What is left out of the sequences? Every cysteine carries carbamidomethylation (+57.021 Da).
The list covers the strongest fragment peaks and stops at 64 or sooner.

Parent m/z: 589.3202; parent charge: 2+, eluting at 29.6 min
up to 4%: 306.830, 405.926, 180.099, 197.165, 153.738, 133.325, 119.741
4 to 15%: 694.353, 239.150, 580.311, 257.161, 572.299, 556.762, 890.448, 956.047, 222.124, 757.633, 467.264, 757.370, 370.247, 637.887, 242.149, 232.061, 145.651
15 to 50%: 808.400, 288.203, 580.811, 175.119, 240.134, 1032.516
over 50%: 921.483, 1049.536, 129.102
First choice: KQLNNYEIR
Conf.: confident, 99%
Mods: none; Chemical formula: C51H84N16O16; Theoretical neutral mass: 1176.6251 Da; Precursor mass error: +0.6 ppm; Intensity explained: 75%; Cleavages seen: 7 of 8; Precursor neutral mass: 1176.626 Da
Identified fragments: 921.483 = y7, 1049.536 = y8, 808.400 = y6, 288.203 = y2, 580.811 = prec-NH3++, 175.119 = y1, 240.134 = b2-NH3, 1032.516 = y8-NH3, 694.353 = y5, 239.150 = b2-H2O, 580.311 = y4, 257.161 = b2, 890.448 = b7, 467.264 = b4-NH3, 370.247 = b3, 242.149 = internal-QL

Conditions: The sample was sourced from Homo sapiens. Precursors were fragmented using HCD.